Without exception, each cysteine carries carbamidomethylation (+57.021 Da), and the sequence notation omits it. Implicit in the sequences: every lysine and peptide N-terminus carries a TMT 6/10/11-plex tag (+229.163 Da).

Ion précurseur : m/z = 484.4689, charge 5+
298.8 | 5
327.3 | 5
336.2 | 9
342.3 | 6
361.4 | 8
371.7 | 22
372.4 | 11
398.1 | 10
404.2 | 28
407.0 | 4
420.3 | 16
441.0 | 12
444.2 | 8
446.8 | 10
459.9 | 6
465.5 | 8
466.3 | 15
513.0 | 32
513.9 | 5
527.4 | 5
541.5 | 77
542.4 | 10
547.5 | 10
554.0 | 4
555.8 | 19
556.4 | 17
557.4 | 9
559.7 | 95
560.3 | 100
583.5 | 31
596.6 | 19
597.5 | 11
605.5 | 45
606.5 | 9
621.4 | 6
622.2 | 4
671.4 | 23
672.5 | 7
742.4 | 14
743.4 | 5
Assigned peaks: y4²⁺ = 407.0, b2 = 444.2, y6²⁺ = 513.0, y7²⁺ = 541.5, b9²⁺ = 555.8, y13³⁺ = 559.7, y14³⁺ = 583.5, b10²⁺ = 605.5, b4 = 671.4, b4 iso1 = 672.5, b5 = 742.4, b5 iso1 = 743.4
Proposed peptide: VDINAPDVGVQGPDWHLK
Reliability: 0.99
Chemical formula: C104[13C]8H174N26[15N]2O31; Precursor mass error: -1.1 ppm; Share of listed intensity explained: 49%; Organism: Homo sapiens; Measured neutral mass: 2417.308 Da

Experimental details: In terms of species, the sample is from Homo sapiens. On-bead tryptic digestion of proximity-labeled proteins, TMT 11-plex labeling, high-pH reversed-phase fractionation into eight fractions; nanoLC C18 50 cm, Orbitrap Fusion with multinotch SPS-MS3 quantitation. The sample was digested using trypsin. Acquisition: CID on Orbitrap Fusion. Fragment masses are of low resolution, good to about 0.5 m/z.